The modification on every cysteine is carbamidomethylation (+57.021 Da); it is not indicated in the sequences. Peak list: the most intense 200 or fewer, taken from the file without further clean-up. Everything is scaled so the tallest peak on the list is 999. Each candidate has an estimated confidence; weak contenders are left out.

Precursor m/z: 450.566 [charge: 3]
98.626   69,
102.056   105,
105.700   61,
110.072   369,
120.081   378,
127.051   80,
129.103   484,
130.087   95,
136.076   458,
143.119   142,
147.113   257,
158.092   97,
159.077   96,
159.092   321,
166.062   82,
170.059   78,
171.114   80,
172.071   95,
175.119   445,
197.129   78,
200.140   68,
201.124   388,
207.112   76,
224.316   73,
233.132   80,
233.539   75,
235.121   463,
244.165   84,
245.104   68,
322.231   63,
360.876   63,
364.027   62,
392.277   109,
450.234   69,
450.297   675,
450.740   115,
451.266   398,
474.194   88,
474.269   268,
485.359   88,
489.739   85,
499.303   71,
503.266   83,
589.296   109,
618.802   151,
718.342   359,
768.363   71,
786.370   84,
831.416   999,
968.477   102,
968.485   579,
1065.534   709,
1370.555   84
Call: IGNPHLEDAVER
How sure: high, 99%
Modified residues: none
Share of listed intensity explained: 42%
Backbone bonds with an ion: 9 of 11
Observed mass: 1348.676 Da
Annotated peaks:
y1 175.12
y4 474.27
y5 589.30
y6 718.34
y7 831.42
y8 968.48
y9 1065.53
y11++ 618.80
b2 171.11
y1-NH3 158.09
a2 143.12
internal-GN 172.07
internal-PH 235.12
immonium E 102.06
immonium H 110.07

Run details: The sample under study is from Verticillium dahliae JR2. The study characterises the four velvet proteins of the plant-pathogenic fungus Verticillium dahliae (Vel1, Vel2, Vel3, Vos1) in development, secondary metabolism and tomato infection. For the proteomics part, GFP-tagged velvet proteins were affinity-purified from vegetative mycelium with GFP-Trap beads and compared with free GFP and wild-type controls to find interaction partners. Conditions of this sample: strain: JR2; material: mycelium; medium: potato dextrose medium; time: 72 h growth; extract: GFP-Trap affinity pull-down. Proteolytic enzyme: trypsin. These spectra were measured on Q Exactive HF. Processing: isotope clusters collapsed and converted to charge 1; other peaks left as measured.